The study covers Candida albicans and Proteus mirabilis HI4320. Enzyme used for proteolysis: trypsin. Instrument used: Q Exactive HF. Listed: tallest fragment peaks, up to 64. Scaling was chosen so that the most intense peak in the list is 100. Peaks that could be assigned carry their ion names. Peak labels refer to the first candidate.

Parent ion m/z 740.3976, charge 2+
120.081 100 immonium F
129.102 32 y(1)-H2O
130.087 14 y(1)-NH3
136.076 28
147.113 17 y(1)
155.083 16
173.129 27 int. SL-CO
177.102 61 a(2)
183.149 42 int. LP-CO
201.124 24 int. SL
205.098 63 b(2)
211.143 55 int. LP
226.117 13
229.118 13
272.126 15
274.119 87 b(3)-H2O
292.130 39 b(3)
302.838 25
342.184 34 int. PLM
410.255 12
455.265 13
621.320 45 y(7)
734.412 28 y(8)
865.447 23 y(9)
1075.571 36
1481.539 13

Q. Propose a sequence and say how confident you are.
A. GFSLPLMIGGATTSK
Certainty: firm

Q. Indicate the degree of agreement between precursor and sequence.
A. Theoretical m/z = 740.3974, thus error = +0.2 ppm.

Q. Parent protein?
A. Methionine synthase (metH, B4EYS2, Proteus mirabilis), residues 822 to 836.

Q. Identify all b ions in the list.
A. b2 and b3.

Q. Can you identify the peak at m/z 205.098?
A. The ion b(2) accounts for m/z 205.098: the first 2 residues (GF), charge 1+.